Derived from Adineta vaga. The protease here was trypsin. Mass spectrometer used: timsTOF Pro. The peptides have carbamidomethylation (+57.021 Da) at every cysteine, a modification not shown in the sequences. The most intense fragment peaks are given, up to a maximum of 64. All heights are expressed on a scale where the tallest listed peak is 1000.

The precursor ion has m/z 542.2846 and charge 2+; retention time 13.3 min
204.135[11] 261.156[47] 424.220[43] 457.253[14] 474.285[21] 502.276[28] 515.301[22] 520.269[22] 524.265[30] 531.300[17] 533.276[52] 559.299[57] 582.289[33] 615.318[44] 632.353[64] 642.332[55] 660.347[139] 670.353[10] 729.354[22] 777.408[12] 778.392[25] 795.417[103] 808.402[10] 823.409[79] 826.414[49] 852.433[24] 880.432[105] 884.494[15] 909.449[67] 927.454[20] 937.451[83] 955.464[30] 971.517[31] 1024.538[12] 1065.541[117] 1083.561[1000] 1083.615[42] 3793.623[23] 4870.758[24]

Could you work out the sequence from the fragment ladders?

For the precursor at m/z 542.2846 in charge state 2+, the neutral mass is 1082.555 Da.

Take water plus a proton (19.018) as the start and read the y series from the C-terminus:
y2 204.135: +185.117 = a gap consistent with G + K
y3 261.156: +57.021 = G
y4 424.220: +163.064 = Y
y6 582.289: +158.069 = a gap consistent with A + S, or G + T
y7 729.354: +147.065 = F
y8 826.414: +97.060 = P
y9 927.454: +101.040 = T
From the last y ion to the intact peptide (MH+): 156.11 = R

The b ions, taken from the N-terminus, build up from a proton (1.007):
b(n) 502.276: +501.269 = a stretch of undetermined residues
b(n) 559.299: +57.023 = G
b(n) 660.347: +101.048 = T
b(n) 823.409: +163.062 = Y
b(n) 880.432: +57.023 = G
b(n) 937.451: +57.019 = G
Difference between MH+ less water and the last b ion: 128.10 = K

The peptide RTPFGTYGGK is the match, with a theoretical mass of 1082.551 Da.

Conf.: secure
Annotation: 204.135: y2, 261.156: y3, 424.220: y4, 474.285: a4, 502.276: b4, 531.300: a5, 533.276: precursor-H2O^2, 559.299: b5, 582.289: y6, 632.353: a6, 642.332: b6-H2O, 660.347: b6, 729.354: y7, 795.417: a7, 808.402: y8-H2O, 823.409: b7, 826.414: y8, 852.433: a8, 880.432: b8, 909.449: y9-H2O, 927.454: y9, 937.451: b9, 1083.561: precursor